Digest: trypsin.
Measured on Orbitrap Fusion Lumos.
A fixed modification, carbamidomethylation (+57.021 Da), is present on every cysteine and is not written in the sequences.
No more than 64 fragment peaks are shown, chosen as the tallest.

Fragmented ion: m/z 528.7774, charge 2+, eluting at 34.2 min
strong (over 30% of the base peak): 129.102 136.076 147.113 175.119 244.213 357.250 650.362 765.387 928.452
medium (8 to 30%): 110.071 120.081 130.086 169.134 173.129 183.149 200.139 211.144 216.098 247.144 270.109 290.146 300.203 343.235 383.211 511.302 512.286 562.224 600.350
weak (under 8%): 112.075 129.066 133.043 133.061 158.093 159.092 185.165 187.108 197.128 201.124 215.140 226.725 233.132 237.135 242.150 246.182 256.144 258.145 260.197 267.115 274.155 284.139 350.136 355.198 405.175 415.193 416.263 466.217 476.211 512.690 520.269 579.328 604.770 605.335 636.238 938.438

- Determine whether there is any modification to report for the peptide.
  No, none.

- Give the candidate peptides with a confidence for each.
  KYDAYLQR (prob. 0.99)

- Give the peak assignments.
  136.076 is imm Y; 158.093 is y1-NH3; 175.119 is y1; 274.155 is b2-H2O; 350.136 is int YDA; 416.263 is y3; 520.269 is precursor-NH3^2; 579.328 is y4; 650.362 is y5; 765.387 is y6; 928.452 is y7

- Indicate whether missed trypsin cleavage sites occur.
  The chain stayed uncut after K1, which makes 1.

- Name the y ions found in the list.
  y1, y3, y4, y5, y6 and y7.

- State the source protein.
  Glycerophosphocholine acyltransferase 1 (EHI_050950, C4LTW5), residues 327 to 334.